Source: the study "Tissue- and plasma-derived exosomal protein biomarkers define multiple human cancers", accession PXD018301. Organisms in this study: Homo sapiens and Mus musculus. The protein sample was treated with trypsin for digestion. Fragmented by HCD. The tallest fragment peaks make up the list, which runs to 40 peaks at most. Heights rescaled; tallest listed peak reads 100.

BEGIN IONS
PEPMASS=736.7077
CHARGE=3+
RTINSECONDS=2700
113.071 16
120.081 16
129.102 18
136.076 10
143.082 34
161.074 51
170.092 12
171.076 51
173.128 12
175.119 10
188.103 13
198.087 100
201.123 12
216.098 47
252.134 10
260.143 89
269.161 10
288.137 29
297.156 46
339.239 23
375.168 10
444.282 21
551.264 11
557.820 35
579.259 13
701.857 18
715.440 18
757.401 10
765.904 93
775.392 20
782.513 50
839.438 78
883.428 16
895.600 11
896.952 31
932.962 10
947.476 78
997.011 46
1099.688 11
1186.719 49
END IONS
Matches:
1) [+57.0215]-GTVTDFPGFDGRADAEVLRK - very low, 35%
Peak labels: 715.440 = y(6), 557.820 = y(10)^2+, 765.904 = y(14)^2+, 839.438 = y(15)^2+, 896.952 = y(16)^2+, 947.476 = y(17)^2+, 997.011 = y(18)^2+, 216.098 = b(2), 129.102 = y(1)-H2O, 198.087 = b(2)-H2O, 297.156 = b(3)-H2O, 188.103 = a(2), 173.128 = internal TV-CO, 201.123 = internal TV, 120.081 = F immonium